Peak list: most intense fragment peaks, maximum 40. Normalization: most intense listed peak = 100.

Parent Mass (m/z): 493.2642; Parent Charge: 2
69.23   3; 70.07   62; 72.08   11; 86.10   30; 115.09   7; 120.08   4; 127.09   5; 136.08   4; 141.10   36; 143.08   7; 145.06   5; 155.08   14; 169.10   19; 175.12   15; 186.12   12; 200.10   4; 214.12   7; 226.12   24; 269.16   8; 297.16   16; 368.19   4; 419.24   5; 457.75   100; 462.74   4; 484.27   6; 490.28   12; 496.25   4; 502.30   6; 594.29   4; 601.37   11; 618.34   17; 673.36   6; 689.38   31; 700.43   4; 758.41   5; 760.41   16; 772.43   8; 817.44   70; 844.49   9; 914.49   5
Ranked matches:
1. APGAAQALMR (0.99)
Mods: none; Formula: C41H72N14O12S; Error: -3.7 ppm; Matched intensity: 82%; Bonds covered: 8 of 9; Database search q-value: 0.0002; Order not shown by the fragments: L8-M9
Ions assigned: 175.12 = y1, 419.24 = y3, 490.28 = y4, 618.34 = y5, 689.38 = y6, 760.41 = y7, 817.44 = y8, 914.49 = y9, 457.75 = y9²⁺, 169.10 = b2, 226.12 = b3, 297.16 = b4, 368.19 = b5, 496.25 = b6, 141.10 = a2, 269.16 = a4, 115.09 = internal AA-CO, 127.09 = internal PG-CO, 143.08 = internal AA, 155.08 = internal PG, 200.10 = internal AQ, 70.07 = P immonium, 86.10 = L/I immonium

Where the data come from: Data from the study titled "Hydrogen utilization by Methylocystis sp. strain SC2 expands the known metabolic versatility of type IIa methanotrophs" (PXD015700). The sample was obtained from Methylocystis hydrogenophila. Recorded for this sample: strain: SC2; material: cells. For digestion, trypsin was used. The peptides were measured on Q Exactive.